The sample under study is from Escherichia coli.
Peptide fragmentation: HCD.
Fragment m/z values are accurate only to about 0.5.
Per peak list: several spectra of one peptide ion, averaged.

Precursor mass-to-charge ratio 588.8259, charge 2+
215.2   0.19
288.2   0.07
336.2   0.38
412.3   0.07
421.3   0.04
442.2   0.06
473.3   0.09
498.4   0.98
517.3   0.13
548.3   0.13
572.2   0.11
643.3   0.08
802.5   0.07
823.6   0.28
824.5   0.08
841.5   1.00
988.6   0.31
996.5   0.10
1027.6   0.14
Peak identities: y(2) +LR (288.2), y(4) +LP (498.4), y(7) +ETI (841.5), y(7)(2+) (421.3), y(8) +F (988.6), b(3) +MGF (336.2), y(7)-H2O (823.6), y(7)-H2O(2+) (412.3), y(9)-H2O (1027.6), b(5)-H2O (548.3)
Assignment: MGFETILPLR [90%]
Mods: none
Molecular formula: C54H89N13O14S
Monoisotopic mass: 1175.6373 Da
Share of listed intensity explained: 79%
Cleavages seen: 4 of 9
From protein: Enterobactin synthase component F (entF, P11454)
Protein positions: 1052-1061
Order taken from the database: M1-G2, E4-I6, L7-P8, L9-R10